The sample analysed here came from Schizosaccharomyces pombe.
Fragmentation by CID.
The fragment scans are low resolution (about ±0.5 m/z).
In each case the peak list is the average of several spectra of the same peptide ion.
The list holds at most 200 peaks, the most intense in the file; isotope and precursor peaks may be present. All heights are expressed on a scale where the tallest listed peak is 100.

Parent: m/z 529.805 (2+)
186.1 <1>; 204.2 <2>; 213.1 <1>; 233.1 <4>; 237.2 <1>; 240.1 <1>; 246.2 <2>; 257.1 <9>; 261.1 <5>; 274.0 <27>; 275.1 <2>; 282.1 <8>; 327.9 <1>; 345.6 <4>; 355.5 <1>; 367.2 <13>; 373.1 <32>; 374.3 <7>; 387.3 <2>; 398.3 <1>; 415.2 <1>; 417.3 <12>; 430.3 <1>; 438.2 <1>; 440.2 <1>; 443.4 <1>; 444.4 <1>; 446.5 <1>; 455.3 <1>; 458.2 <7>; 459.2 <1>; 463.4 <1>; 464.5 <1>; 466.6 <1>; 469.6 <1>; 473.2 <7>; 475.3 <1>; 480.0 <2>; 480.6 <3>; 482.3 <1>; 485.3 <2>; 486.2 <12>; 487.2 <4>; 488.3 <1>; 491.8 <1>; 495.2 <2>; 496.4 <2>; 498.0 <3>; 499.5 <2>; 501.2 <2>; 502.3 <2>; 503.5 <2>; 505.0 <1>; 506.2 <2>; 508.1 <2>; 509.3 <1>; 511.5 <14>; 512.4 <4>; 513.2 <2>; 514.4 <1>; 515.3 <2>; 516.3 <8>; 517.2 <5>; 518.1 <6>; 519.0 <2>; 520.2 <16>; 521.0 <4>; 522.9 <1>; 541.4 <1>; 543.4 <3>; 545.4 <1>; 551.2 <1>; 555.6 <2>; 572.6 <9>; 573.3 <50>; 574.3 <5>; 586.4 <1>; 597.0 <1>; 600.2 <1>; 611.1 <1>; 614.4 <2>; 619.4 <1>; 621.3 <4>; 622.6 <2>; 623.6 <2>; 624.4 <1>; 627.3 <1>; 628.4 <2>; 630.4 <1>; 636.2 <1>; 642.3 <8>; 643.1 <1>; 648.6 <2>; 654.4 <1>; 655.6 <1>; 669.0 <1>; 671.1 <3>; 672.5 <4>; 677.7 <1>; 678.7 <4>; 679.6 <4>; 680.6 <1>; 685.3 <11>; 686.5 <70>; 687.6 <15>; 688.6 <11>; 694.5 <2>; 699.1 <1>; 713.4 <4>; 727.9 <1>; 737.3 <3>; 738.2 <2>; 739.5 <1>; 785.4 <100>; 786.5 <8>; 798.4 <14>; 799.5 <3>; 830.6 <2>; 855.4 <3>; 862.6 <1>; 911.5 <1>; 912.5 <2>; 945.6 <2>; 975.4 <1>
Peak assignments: 275.1 [y3 +AGK], 417.3 [y5 +AA], 516.3 [y6 +V], 573.3 [y7 +G], 686.5 [y8 +I], 785.4 [y9 +V], 473.2 [y10(2+) +C[+57.0215]], 274.0 [b2 +LC[+57.0215]], 373.1 [b3 +V], 486.2 [b4 +I], 642.3 [b6 +GV], 713.4 [b7 +A], 855.4 [b9 +AA], 257.1 [y3-H2O], 246.2 [a2], 458.2 [a4], 685.3 [a7], 374.3 [b3 13C], 487.2 [b4 13C], 574.3 [y7 13C], 687.6 [y8 13C], 786.5 [y9 13C]
Sequence: LC[+57.0215]VIGVAAAGK
P(correct): 99%
Molecular formula: C46H83N13O13S | Theoretical neutral mass: 1057.5954 Da | Intensity explained: 61% | Backbone bonds with an ion: 9 of 10 | Source protein: Probable S-(hydroxymethyl)glutathione dehydrogenase 1 (SPBC1539.07c, P78870) | Location: 290-300 | Order not fixed by the main ion series: G10-K11